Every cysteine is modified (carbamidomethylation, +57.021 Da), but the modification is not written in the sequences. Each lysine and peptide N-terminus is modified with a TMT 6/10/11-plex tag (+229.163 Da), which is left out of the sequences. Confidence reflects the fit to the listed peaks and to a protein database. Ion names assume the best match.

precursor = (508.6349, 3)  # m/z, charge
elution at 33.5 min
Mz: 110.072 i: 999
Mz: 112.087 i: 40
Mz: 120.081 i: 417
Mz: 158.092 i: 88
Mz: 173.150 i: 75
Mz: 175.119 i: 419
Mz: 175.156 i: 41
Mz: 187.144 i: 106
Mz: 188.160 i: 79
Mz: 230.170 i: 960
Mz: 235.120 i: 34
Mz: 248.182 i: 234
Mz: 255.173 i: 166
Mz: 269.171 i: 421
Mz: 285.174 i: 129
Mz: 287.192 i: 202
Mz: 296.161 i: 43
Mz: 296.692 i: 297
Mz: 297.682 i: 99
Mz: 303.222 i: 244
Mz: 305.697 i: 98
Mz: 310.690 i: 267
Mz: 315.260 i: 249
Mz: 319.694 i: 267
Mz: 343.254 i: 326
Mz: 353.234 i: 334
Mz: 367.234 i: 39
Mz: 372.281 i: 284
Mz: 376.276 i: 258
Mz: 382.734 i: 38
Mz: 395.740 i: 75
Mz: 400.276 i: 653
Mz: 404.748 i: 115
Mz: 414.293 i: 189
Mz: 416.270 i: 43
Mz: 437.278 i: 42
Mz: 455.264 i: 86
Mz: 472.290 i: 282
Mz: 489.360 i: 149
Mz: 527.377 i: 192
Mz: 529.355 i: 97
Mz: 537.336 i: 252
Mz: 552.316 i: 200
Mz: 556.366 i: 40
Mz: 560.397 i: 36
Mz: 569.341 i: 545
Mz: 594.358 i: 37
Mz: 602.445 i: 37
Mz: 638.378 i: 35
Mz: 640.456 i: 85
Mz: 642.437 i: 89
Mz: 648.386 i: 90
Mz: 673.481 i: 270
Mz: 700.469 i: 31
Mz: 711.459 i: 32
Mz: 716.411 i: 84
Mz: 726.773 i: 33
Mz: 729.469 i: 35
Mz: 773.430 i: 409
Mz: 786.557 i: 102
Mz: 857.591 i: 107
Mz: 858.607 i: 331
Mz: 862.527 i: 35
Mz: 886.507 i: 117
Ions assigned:
- immonium H, 110.072
- immonium R-NH3, 112.087
- immonium F, 120.081
- y1-NH3, 158.092
- y1, 175.119
- cleaved tag, 230.170
- b3 2+, 269.171
- y5 2+, 285.174
- b1, 287.192
- internal-PPT, 296.161
- b4-H2O 2+, 310.690
- b4 2+, 319.694
- b5-H2O 2+, 367.234
- a2, 372.281
- b6-H2O 2+, 395.740
- b2, 400.276
- b6 2+, 404.748
- y4-NH3, 455.264
- y4, 472.290
- b3, 537.336
- y5-NH3, 552.316
- y5, 569.341
- b4, 638.378
- y6, 716.411
- y7, 773.430
- y8, 886.507
Candidate peptides:
1. GIHTLGFPPTVR 0.99
Elemental formula: C68[13C]4H115N18[15N]O17 | Mass error: +0.4 ppm | Intensity explained: 61% | Bond coverage: 9 of 11 | Protein's organism: Homo sapiens | Observed mass: 1522.883 Da | Order not shown by the fragments: P9-V11

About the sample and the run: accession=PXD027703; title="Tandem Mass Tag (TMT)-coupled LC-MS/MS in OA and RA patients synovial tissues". Source organism: Homo sapiens. Conditions of this sample: run type: fraction series; material: synovial tissue; mixed groups: rheumatoid arthritis pools and osteoarthritis pools; extract: high pH reversed-phase peptide fraction. Cleavage enzyme: trypsin. The spectra come from Q Exactive, and fragmentation was by HCD.